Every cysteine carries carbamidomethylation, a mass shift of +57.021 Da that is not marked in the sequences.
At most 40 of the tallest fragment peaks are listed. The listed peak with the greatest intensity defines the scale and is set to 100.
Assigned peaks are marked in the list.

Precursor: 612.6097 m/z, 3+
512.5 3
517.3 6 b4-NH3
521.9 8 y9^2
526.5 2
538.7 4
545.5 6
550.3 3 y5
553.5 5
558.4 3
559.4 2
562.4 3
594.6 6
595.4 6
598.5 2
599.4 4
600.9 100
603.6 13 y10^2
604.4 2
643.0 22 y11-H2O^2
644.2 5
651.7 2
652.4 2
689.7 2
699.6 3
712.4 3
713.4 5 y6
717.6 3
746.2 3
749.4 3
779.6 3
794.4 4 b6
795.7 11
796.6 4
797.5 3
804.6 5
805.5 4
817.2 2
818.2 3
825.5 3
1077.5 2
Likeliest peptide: QYEIPYPTMYSSDNK
ID confidence: 90%
Other contenders: nothing close
Calculated monoisotopic mass: 1834.8084 Da
Mass error: -0.6 ppm
Bonds covered: 4 of 14
Species: Magallana gigas
Residues whose order the peaks leave open: Q1-P5, P7-M9, S11-K15

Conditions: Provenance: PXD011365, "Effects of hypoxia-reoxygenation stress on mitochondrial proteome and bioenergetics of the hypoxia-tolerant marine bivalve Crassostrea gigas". Sample from Magallana gigas. The sample: material: gill mitochondria; extract: phosphoprotein-enriched mitochondrial proteins. The protein sample was treated with trypsin for digestion. MS2 resolution: low (0.5 m/z tolerance).